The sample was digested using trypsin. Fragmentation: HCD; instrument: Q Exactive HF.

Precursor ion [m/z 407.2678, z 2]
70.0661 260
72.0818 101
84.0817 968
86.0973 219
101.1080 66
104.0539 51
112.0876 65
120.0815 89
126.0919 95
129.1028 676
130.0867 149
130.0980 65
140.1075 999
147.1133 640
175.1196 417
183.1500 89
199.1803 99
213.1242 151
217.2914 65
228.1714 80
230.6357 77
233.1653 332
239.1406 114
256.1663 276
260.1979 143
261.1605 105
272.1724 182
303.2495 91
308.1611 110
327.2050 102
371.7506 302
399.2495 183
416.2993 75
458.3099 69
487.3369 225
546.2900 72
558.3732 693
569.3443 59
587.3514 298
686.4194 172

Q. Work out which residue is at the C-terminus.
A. That is arginine (R).

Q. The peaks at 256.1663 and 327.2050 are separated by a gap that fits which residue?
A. The distance between the peaks is 71.0387, which fits the residue mass of alanine (A), 71.0371.

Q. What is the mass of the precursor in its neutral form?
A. Evaluating 2 × (m/z − 1.00728) gives 812.521 Da.

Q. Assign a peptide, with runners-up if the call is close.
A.
1) AK[Propionyl]AALKR (90%)

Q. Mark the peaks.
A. 84.08 -> K-NH3 immonium, 86.10 -> L/I immonium, 101.11 -> K immonium, 112.09 -> R-NH3 immonium, 175.12 -> y(1), 228.17 -> a(2), 239.14 -> b(2)-NH3, 256.17 -> b(2), 327.21 -> b(3), 371.75 -> y(6)++, 416.30 -> y(3), 487.34 -> y(4), 558.37 -> y(5)

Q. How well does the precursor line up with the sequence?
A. Using the theoretical m/z of 407.2689, one obtains an error of -2.7 ppm.

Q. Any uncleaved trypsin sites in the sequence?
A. The sequence shows 1: after K6.

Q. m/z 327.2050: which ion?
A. Ion: b(3). m/z: 327.2050. Corresponds to the first 3 residues (AKA), charge 1+.